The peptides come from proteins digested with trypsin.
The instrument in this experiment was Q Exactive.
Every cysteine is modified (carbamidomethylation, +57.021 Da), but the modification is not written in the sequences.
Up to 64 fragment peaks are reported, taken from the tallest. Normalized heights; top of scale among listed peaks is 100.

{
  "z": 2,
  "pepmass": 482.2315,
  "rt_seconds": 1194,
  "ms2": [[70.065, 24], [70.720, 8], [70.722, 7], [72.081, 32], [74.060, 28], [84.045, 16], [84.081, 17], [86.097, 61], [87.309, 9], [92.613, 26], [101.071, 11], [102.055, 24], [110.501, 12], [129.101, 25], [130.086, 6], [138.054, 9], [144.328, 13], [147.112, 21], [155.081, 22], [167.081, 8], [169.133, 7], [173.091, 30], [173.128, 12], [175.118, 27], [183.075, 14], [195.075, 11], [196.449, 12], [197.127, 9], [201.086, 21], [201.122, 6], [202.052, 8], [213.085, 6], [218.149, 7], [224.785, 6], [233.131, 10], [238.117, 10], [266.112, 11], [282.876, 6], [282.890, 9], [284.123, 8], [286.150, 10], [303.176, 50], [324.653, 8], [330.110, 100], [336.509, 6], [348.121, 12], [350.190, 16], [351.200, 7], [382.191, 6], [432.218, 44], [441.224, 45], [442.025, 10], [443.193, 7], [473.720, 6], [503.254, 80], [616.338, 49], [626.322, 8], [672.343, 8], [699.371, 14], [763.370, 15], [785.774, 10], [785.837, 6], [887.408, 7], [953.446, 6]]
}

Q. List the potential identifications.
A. EAM(+15.99)LAEQR, 99%

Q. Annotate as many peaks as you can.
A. 175.12 [y1], 303.18 [y2], 432.22 [y3], 503.25 [y4], 616.34 [y5], 763.37 [y6], 382.19 [y6²⁺], 201.09 [b2], 348.12 [b3], 286.15 [y2-NH3], 699.37 [y6-CH4SO], 350.19 [y6-CH4SO²⁺], 183.08 [b2-H2O], 284.12 [b3-CH4SO], 330.11 [b3-H2O], 443.19 [b4-H2O], 102.06 [a1], 173.09 [a2], 473.72 [prec-NH3²⁺], 84.05 [imm(E-H2O)], 86.10 [imm(L/I)], 101.07 [imm(Q)]

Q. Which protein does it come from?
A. Translocated promoter region, nuclear basket protein (TPR, A0A671VJL2), residues 760 to 767.